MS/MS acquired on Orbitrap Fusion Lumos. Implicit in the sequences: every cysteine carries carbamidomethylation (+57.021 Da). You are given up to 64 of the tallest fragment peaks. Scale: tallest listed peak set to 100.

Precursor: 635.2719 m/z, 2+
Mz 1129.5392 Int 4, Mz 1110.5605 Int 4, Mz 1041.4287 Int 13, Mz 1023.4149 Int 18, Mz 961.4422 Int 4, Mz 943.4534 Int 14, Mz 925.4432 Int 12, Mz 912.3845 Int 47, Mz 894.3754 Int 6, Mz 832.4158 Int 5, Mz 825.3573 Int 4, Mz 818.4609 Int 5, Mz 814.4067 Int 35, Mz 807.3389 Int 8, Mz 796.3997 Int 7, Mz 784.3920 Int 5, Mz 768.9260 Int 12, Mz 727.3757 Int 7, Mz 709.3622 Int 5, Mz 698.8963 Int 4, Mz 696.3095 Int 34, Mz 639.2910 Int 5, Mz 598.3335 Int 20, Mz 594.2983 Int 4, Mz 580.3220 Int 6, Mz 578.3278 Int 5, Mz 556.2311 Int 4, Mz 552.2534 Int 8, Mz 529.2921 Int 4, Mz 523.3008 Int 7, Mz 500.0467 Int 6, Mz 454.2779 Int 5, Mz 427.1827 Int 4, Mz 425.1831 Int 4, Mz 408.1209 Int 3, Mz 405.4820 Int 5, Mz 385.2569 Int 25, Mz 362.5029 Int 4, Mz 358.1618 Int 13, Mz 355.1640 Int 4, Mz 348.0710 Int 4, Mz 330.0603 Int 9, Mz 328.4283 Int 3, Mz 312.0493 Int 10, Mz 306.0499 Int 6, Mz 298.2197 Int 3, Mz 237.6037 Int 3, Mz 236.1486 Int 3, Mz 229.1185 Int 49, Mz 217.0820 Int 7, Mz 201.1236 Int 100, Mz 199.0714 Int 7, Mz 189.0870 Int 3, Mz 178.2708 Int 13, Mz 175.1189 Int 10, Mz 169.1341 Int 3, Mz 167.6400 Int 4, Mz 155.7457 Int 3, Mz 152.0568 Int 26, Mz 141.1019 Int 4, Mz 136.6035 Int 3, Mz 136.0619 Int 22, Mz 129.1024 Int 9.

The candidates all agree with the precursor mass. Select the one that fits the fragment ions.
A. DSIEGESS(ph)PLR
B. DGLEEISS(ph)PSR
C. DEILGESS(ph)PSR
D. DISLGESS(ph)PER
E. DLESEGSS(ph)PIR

E
Tally of matched b and y ions: 5 for A, 1 for B, 3 for C, 3 for D and 10 for E.

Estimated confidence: 99%
Matched peaks: 175.1189: y1 | 189.0870: ES-CO internal | 199.0714: ES-H2O internal | 201.1236: a2 | 217.0820: ES internal | 229.1185: b2 | 358.1618: b3 | 385.2569: y3 | 427.1827: b4-H2O | 454.2779: y4-H3PO4 | 552.2534: y4 | 556.2311: b5-H2O | 598.3335: y6-H3PO4 | 639.2910: y5 | 696.3095: y6 | 727.3757: y7-H3PO4 | 807.3389: y7-H2O | 814.4067: y8-H3PO4 | 825.3573: y7 | 894.3754: y8-H2O | 912.3845: y8 | 943.4534: y9-H3PO4 | 1023.4149: y9-H2O | 1041.4287: y9